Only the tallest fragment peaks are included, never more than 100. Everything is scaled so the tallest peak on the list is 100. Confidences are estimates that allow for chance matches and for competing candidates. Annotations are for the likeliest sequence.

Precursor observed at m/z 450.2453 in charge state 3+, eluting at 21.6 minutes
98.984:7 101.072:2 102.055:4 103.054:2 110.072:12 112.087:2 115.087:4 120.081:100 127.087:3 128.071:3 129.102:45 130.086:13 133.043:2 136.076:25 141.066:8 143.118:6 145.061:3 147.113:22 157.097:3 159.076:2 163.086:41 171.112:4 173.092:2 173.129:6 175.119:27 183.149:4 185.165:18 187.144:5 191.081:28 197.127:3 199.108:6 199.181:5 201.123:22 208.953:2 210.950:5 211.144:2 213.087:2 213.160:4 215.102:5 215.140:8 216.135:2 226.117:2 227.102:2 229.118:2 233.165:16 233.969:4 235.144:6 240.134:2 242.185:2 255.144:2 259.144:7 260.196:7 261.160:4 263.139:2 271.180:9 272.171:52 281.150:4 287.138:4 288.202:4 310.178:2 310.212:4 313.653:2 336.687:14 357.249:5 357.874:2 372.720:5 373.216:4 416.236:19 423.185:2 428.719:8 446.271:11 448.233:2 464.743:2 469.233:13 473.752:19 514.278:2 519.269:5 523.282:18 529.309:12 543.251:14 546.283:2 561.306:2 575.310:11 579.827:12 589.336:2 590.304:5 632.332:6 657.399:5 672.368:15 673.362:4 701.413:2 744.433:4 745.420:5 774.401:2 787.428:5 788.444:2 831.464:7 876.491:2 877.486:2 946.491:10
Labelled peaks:
175.12	y1 +R
272.17	y2 +P
529.31	y4 +KE
657.40	y5 +K
744.43	y6 +S
372.72	y6++
831.46	y7 +S
416.24	y7++
946.49	y8 +D
473.75	y8++
523.28	y9++ +V
579.83	y10++ +L
191.08	b1 +[Carbamyl]-F
255.14	y2-NH3
464.74	y8-H2O++
514.28	y9-H2O++
163.09	a1
185.17	internal LV-CO
199.11	internal EP-CO
213.16	internal LV
215.10	internal VD
216.14	internal SK
227.10	internal EP
102.06	E immonium
112.09	R-NH3 immonium
120.08	F immonium
Sequences that fit:
1. [Carbamyl]-FLVDSSKKEPR 99%
Calculated mass: 1347.7147 Da
Precursor error: -0.4 ppm
Explained intensity: 47%
Bonds covered: 9 of 10
Source protein: Probable glutathione peroxidase 8 (GPX8, Q8TED1)
Position in protein: 153-163
Species: Homo sapiens

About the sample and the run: Derived from Homo sapiens. Sample conditions: material: lung tissue; clinical group: lung squamous cell carcinoma tumor; method: label-free LC-MS/MS, Q Exactive, basic reversed-phase fractionation; fraction: bRPLC fraction 12. Peptides were produced with trypsin as the protease. Fragmentation | HCD.